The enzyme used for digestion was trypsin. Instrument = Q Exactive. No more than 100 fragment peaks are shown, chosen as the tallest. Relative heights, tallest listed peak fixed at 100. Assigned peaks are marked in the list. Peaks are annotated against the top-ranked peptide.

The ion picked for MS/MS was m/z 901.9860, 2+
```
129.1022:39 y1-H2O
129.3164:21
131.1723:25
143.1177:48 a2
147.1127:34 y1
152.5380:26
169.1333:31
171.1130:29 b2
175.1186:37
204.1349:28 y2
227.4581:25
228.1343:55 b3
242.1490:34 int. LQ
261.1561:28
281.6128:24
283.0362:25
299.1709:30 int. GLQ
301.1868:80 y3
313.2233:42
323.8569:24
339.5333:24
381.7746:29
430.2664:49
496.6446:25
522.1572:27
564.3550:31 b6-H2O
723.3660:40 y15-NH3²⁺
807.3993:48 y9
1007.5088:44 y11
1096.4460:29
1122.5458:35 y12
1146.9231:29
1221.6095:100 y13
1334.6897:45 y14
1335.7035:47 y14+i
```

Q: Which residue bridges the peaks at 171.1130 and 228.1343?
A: Gap 57.0213: glycine (G), residue mass 57.0215.

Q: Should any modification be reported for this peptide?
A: No, none.

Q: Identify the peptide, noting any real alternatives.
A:
- GLGLQIVDSLASGGFSPGK (almost certain)